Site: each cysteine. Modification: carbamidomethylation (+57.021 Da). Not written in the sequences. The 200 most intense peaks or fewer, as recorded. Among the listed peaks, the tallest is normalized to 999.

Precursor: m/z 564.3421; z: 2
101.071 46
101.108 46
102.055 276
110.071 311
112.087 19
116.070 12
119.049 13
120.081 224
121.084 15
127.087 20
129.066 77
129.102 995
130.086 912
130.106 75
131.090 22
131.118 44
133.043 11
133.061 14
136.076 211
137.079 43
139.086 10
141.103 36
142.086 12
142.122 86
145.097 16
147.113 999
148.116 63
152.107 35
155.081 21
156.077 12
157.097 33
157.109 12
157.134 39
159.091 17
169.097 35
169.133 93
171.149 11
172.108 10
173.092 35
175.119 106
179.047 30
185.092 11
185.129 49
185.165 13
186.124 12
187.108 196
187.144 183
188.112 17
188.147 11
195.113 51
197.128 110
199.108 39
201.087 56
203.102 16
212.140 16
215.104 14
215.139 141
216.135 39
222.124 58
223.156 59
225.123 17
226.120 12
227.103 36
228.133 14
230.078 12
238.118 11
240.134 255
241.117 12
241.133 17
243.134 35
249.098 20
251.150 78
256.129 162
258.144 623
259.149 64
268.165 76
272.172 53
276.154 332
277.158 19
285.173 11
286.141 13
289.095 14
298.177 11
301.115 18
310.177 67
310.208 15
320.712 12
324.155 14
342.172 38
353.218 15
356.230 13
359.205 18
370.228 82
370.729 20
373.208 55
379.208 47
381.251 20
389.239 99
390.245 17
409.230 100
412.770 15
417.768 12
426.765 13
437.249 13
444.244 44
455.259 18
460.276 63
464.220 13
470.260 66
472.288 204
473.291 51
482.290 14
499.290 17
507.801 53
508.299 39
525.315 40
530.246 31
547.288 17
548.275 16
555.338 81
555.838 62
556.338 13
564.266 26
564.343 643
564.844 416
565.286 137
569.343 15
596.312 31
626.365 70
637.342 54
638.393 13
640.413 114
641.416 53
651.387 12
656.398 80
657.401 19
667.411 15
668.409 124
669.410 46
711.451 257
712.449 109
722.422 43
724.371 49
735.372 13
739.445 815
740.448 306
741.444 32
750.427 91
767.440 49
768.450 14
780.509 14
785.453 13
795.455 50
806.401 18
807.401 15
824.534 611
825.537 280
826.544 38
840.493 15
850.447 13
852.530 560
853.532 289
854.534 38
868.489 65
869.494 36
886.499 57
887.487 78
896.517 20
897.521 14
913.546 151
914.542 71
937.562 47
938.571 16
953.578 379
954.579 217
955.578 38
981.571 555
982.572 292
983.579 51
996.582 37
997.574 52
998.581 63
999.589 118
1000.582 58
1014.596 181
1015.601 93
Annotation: 147.113 (y1 +K), 276.154 (y2 +E), 389.239 (y3 +L), 460.276 (y4 +A), 656.398 (y6 +PV), 913.546 (y8 +TR), 1014.596 (y9 +T), 507.801 (y9(2+)), 215.139 (b2 +IT), 472.288 (b4 +TR), 569.343 (b5 +P), 285.173 (b5(2+)), 668.409 (b6 +V), 739.445 (b7 +A), 370.228 (b7(2+)), 852.530 (b8 +L), 426.765 (b8(2+)), 981.571 (b9 +E), 129.102 (y1-H2O), 130.086 (y1-NH3), 258.144 (y2-H2O), 638.393 (y6-H2O), 896.517 (y8-NH3), 996.582 (y9-H2O), 997.574 (y9-NH3), 499.290 (y9-NH3(2+)), 197.128 (b2-H2O), 298.177 (b3-H2O), 455.259 (b4-NH3), 651.387 (b6-NH3), 722.422 (b7-NH3), 417.768 (b8-H2O(2+)), 187.144 (a2), 640.413 (a6), 711.451 (a7), 824.534 (a8), 953.578 (a9), 555.338 (prec-H2O(2+)), 564.343 (prec(2+)), 157.134 (internal-AL-CO), 185.092 (internal-TT-H2O), 185.129 (internal-AL), 203.102 (internal-TT), 225.123 (internal-LE-H2O), 243.134 (internal-LE), 268.165 (internal-PVA), 359.205 (internal-TTR), 381.251 (internal-PVAL), 101.108 (imm(K)), 102.055 (imm(E)), 112.087 (imm(R-NH3)), 130.106 (y1-H2O 13C), 131.090 (y1-NH3 13C), 148.116 (y1 13C), 188.147 (a2 13C), 259.149 (y2-H2O 13C), 277.158 (y2 13C), 370.729 (b7(2+) 13C), 390.245 (y3 13C), 473.291 (b4 13C), 508.299 (y9(2+) 13C), 555.838 (prec-H2O(2+) 13C), 556.338 (prec-H2O(2+) 13C2), 564.844 (prec(2+) 13C), 641.416 (a6 13C), 657.401 (y6 13C), 669.410 (b6 13C), 712.449 (a7 13C), 740.448 (b7 13C), 825.537 (a8 13C), 826.544 (a8 13C2), 853.532 (b8 13C), 854.534 (b8 13C2), 897.521 (y8-NH3 13C), 914.542 (y8 13C), 954.579 (a9 13C), 955.578 (a9 13C2), 982.572 (b9 13C), 983.579 (b9 13C2), 998.581 (y9-NH3 13C), 1015.601 (y9 13C)
Interpretation: ITTRPVALEK
Chance of being right: 0.99
Competing matches: n/a
Mods: none | Molecular formula: C50H90N14O15 | Error: -1.2 ppm | Explained intensity: 73% | Bonds covered: 8 of 9 | Species: Mus musculus | Observed mass: 1126.670 Da

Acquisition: Sample: Mus musculus. Digest: trypsin. Instrument: Q Exactive HF, HCD.